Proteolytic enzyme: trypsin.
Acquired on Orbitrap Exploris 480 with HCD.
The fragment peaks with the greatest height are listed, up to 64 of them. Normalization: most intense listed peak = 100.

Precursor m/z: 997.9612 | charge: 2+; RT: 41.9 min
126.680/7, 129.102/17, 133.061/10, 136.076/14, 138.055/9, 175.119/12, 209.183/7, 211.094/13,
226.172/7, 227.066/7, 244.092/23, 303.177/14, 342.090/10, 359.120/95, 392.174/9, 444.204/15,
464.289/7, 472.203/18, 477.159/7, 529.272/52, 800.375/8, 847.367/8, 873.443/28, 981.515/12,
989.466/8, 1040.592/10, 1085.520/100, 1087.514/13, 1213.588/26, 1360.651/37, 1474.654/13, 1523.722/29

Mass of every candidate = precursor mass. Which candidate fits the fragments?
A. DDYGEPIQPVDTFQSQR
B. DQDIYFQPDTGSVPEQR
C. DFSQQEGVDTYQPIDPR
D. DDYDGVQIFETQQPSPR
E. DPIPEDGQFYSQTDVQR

Answer: B

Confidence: confident, 99%
Ion assignments:
  175.119 y1
  303.177 y2
  529.272 y4
  873.443 y8
  1085.520 y10
  1213.588 y11
  1360.651 y12
  1523.722 y13
  244.092 b2
  359.120 b3
  472.203 b4
  227.066 b2-NH3
  342.090 b3-NH3
  136.076 immonium Y